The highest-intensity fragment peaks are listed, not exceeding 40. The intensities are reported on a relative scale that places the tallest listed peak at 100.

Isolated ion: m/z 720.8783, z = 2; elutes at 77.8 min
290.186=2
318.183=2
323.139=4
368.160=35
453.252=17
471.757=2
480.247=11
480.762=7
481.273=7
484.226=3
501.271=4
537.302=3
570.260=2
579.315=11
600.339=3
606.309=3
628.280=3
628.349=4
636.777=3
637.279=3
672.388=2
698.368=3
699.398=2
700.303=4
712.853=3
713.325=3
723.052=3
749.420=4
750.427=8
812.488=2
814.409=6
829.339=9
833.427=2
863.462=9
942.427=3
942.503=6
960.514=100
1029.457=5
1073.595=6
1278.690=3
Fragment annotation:
m/z 960.514: y_9
m/z 368.160: b_3
m/z 480.247: y_4
m/z 579.315: y_5
m/z 863.462: y_8
m/z 481.273: PNGLV internal
m/z 480.762: y_9++
m/z 1073.595: y_10
m/z 942.503: y_9-H2O
m/z 628.349: PNGLVF internal
m/z 749.420: y_7
m/z 537.302: y_10++
m/z 471.757: y_9-H2O++
m/z 318.183: GFI internal
ID: YGFIPNGLVFGEK
Assignment confidence: 99%
Competing matches: nothing close
Matched intensity: 66% | Cleavages seen: 6 of 12 | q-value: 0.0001 | Order not fixed by the main ion series: Y1-F3, G7-L8, F10-K13

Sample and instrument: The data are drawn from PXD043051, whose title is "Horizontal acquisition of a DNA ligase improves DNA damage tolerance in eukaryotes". Derived from Adineta vaga. Sample conditions: material: whole animal soluble protein extract. Peptides were generated by digestion with trypsin. Spectra were acquired on timsTOF Pro.